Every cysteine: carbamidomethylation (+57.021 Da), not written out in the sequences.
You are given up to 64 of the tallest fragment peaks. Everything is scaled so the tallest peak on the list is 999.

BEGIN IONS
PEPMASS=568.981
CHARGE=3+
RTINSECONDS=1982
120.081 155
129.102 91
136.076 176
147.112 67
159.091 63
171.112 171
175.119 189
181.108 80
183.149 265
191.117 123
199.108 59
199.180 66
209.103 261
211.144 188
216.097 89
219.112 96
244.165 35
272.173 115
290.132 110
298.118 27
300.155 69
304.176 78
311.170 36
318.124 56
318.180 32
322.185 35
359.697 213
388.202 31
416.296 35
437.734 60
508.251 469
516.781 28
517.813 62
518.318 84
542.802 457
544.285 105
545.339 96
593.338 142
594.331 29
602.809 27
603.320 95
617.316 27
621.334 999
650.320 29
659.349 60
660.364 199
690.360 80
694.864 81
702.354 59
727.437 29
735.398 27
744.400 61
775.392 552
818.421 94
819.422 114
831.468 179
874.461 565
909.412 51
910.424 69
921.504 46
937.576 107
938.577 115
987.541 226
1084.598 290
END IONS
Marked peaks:
mz,ion
621.334,b6
874.461,y7
775.392,y6
508.251,b5
542.802,y9(2+)
1084.598,y9
183.149,int(IP-28)
209.103,b2
987.541,y8
359.697,b7(2+)
660.364,y5
175.119,y1
211.144,int(IP)
831.468,b8
171.112,int(LG)
593.338,a6
545.339,y4
603.320,b6-18
181.108,a2
304.176,b3-18
300.155,int(LGE)
437.734,y7(2+)
311.170,b6(2+)
322.185,b3
416.296,y3
388.202,y6(2+)
Proposed peptide: HALGEIPLVDDEIKR
Confidence in the match: confident, 99%
Intensity explained: 69% | Bonds covered: 11 of 14 | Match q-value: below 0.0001 | From protein: Coatomer subunit beta (NEZAVI_LOCUS3390, A0A9P0H072) | Protein positions: 481-495 | Observed mass: 1703.921 Da | Order not shown by the fragments: H1-A2, G4-E5, I13-K14

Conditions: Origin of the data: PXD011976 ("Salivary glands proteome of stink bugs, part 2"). Taxon: Nezara viridula. The protein sample was treated with trypsin for digestion. The instrument used was Q Exactive Plus.